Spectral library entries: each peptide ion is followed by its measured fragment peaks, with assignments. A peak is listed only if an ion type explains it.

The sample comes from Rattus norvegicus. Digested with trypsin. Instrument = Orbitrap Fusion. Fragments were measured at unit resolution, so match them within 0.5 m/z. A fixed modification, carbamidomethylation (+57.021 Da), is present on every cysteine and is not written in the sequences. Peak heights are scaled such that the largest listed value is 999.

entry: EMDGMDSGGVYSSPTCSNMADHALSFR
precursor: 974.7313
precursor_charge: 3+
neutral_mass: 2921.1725
peaks:
  730.42: 999  # y6
  415.07: 515  # b4-H2O
  916.49: 470  # y8
  804.11: 465  # y14++
  136.12: 438  # imm. Y
  233.16: 429  # a2
  731.45: 407  # y6 M+1
  243.14: 328  # b2-H2O
  1248.59: 325  # y11
  593.30: 306  # y5
  409.23: 304  # y3
  522.32: 299  # y4
  358.10: 264  # b3-H2O
  1047.44: 262  # y9
  845.41: 256  # y7
  917.52: 200  # y8 M+1
  1161.61: 193  # y10
  175.09: 188  # y1
  322.17: 184  # y2
  1048.62: 167  # y9 M+1
  1249.64: 155  # y11 M+1
  847.50: 154  # y15++
  594.21: 153  # y5 M+1
  846.44: 152  # y7 M+1
  755.47: 130  # y13++
  890.88: 128  # y16++
  523.28: 126  # y4 M+1
  1162.63: 123  # y10 M+1
  410.17: 95  # y3 M+1
  862.27: 89  # b9-H2O
Estimated confidence: secure

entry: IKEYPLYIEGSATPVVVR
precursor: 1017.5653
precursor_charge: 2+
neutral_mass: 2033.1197
peaks:
  1127.72: 999  # y11
  1014.56: 915  # y10
  1290.70: 906  # y12
  371.18: 901  # b3
  885.50: 784  # y9
  1128.68: 769  # y11 M+1
  175.10: 755  # y1
  1500.86: 537  # y14
  242.19: 502  # b2
  1291.81: 438  # y12 M+1
  886.50: 408  # y9 M+1
  506.21: 339  # a4
  534.24: 300  # b4
  1501.79: 273  # y14 M+1
  569.38: 242  # y5
  372.14: 174  # b3 M+1
  741.42: 173  # y7
  670.49: 164  # y6
  907.54: 130  # b7
  225.14: 115  # b2-NH3
  1272.73: 115  # y12-H2O
Estimated confidence: secure

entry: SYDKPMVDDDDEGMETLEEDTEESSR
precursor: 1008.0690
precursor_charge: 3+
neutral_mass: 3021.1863
peaks:
  1081.42: 999  # y9
  952.47: 870  # y8
  708.32: 783  # y6
  1082.41: 676  # y9 M+1
  1194.46: 537  # y10
  349.22: 490  # y3
  953.40: 406  # y8 M+1
  478.27: 363  # y4
  823.40: 297  # y7
  1281.45: 273  # b11
  1063.45: 260  # y9-H2O
  821.52: 252  # b7
  1295.65: 214  # y11
  734.27: 182  # b13++
  824.28: 177  # y7 M+1
  590.29: 171  # y5-NH3
  971.67: 164  # b17++
  709.46: 163  # y6 M+1
  1051.49: 145  # b9
  223.14: 125  # a2
  350.10: 124  # y3 M+1
Estimated confidence: secure

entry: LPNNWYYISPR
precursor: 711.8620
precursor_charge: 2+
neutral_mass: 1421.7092
peaks:
  635.34: 999  # y5
  798.40: 970  # y6
  359.13: 804  # y3
  1212.61: 699  # y9
  136.06: 634  # imm. Y
  183.10: 589  # a2
  159.06: 572  # imm. W
  984.46: 517  # y7
  272.22: 466  # y2
  1098.59: 435  # y8
  175.01: 390  # y1
  211.18: 365  # b2
  157.14: 363  # y1-H2O
  472.24: 363  # y4
  799.35: 346  # y6 M+1
  1213.54: 346  # y9 M+1
Estimated confidence: secure